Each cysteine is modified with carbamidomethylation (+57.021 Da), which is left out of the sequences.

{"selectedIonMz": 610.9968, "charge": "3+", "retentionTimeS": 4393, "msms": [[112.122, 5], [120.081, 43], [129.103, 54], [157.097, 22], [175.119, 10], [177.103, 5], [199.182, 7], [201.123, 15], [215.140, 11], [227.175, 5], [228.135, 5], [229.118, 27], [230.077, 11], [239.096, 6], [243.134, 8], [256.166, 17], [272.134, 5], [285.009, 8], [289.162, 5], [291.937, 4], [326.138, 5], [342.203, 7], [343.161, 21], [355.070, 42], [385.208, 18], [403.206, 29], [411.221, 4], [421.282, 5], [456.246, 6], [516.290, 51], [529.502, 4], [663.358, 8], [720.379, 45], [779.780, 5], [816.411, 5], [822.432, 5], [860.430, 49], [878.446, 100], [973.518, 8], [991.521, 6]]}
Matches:
  GVVEILNDIGTGFINNR | 0.99
Elemental formula: C80H131N23O26
Calculated monoisotopic mass: 1829.9636 Da
Precursor error: +2.7 ppm
Bonds covered: 11 of 16
Protein: Permease (TPE_0314, S5ZRY0)
Position in protein: 59-75
Residues the ladder does not order: G1-V2, I5-I9
Marked peaks: 120.081 immonium F, 129.103 a2, 157.097 b2, 175.119 y1, 199.182 internal IL-CO, 201.123 internal VE-CO, 215.140 internal EI-CO, 227.175 internal IL, 228.135 internal LN, 229.118 internal VE, 230.077 internal ND, 243.134 internal EI, 256.166 b3, 272.134 y2-NH3, 289.162 y2, 342.203 internal VEI, 343.161 internal LND, 385.208 b4, 403.206 y3, 411.221 y7 2+, 456.246 internal ILND, 516.290 y4, 663.358 y5, 720.379 y6, 822.432 b8-H2O, 860.430 y8-H2O, 878.446 y8, 973.518 y9-H2O

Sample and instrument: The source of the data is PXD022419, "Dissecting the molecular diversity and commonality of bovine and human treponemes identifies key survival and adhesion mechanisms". The peptides come from proteins digested with trypsin. The spectra were recorded on Q Exactive.